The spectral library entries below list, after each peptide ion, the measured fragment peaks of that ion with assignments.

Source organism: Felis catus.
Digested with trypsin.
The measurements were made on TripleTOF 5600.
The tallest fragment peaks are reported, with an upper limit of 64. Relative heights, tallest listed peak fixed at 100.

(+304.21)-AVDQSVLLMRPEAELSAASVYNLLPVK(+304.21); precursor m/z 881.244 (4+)
136.079	17	?
143.111	4	?
145.107	6	?
159.079	4	?
169.137	6	?
201.186	12	?
203.186	5	?
205.193	5	?
212.105	4	?
219.197	11	?
221.197	4	?
223.204	3	?
228.135	3	?
278.117	13	?
283.151	5	?
299.139	3	?
305.212	7	cleaved tag
376.249	21	b1
391.201	7	?
451.315	39	y1
475.314	9	b2
550.383	9	y2
590.345	17	b3
591.328	3	?
646.435	5	?
647.433	100	?
647.440	5	y3
718.389	5	b4
760.515	18	y4
761.534	3	?
787.418	12	b5-H2O
805.425	8	b5
873.598	4	y5
886.486	3	?
886.498	5	b6-H2O
896.421	5	?
904.496	12	b6
923.473	3	?
978.997	4	?
1009.500	3	?
1013.544	12	b16-H2O^2
1014.018	3	b16-NH3^2
1017.569	9	b7
1122.573	5	?
1122.607	3	y18-NH3^2
1128.101	23	b19-H2O^2
1129.069	3	?
1130.646	3	b8
1137.092	7	b19^2
1417.786	10	b10
1643.903	4	b12
1714.955	3	b13
1843.978	38	b14
1957.053	18	b15
2027.152	3	?
2044.078	16	b16
2045.016	3	?
2097.114	5	b17-H2O
2115.065	4	?
2115.116	9	b17
2115.171	4	?
2186.161	10	b18
2354.229	4	b20-H2O
2762.427	4	b23
How sure: secure

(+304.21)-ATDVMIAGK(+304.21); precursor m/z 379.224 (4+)
104.054	11	imm. M
110.073	14	?
129.104	10	?
136.077	17	?
139.088	10	?
141.097	14	?
147.112	12	?
158.081	10	?
160.088	12	?
161.113	8	?
162.093	12	?
163.103	9	?
172.114	10	?
174.132	8	?
175.120	12	?
187.109	8	?
188.152	11	?
201.186	33	?
203.184	34	?
205.190	21	?
217.084	10	?
217.137	21	?
219.194	25	?
221.195	16	?
223.202	12	?
285.205	12	?
304.159	5	?
304.224	7	?
305.210	51	cleaved tag
305.214	15	?
316.145	5	?
317.202	10	?
324.139	6	?
362.231	10	?
374.225	7	?
374.246	5	?
376.242	14	?
376.256	13	b1
377.251	8	?
451.315	31	y1
459.282	8	b2-H2O
468.273	6	?
477.300	9	b2
508.327	29	?
508.344	14	y2
508.356	7	?
509.337	6	?
520.336	6	?
525.272	6	?
525.302	11	?
548.286	7	?
574.325	7	b3-H2O
579.341	8	?
579.372	19	y3
579.388	6	?
591.326	5	?
592.318	100	b3
610.383	8	?
623.379	11	?
673.372	7	b4-H2O
691.355	7	?
691.390	23	b4
691.413	8	?
822.417	7	?
How sure: secure

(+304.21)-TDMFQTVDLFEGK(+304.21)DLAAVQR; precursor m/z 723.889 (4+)
136.076	7	?
143.105	7	?
145.104	8	?
147.111	5	?
173.128	7	int(TV-CO)
175.118	12	y1
201.124	13	int(TV)
201.182	18	?
203.184	9	?
205.190	8	?
212.102	8	?
219.193	10	?
221.194	5	?
223.201	5	?
229.118	5	int(DL)
276.133	7	int(FQ)
283.143	4	?
286.150	6	y2-NH3
303.177	7	y2
305.209	6	cleaved tag
316.150	11	int(TVD)
388.245	8	?
402.243	5	y3
406.255	8	b1
473.282	13	y4
503.264	6	?
503.286	4	b2-H2O
520.282	5	?
521.286	100	b2
522.304	4	?
544.321	22	y5
624.324	9	a3
624.348	5	?
652.302	12	?
652.325	75	b3
652.347	11	?
654.321	4	?
657.405	36	y6
658.421	5	?
771.368	5	?
771.403	12	a4
772.432	17	y7
773.415	6	?
799.390	36	b4
799.421	7	?
800.382	7	?
927.441	12	?
927.467	7	b5
957.537	4	?
1010.471	13	?
1010.490	7	b6-H2O
1010.505	9	?
1010.528	5	?
1028.495	5	b6
1242.573	5	?
1242.610	6	b8
1261.760	13	y9
1390.796	8	y10
1461.742	6	?
1461.798	6	?
1537.847	13	y11
1650.946	8	y12
1765.972	14	y13
1865.025	4	y14
How sure: secure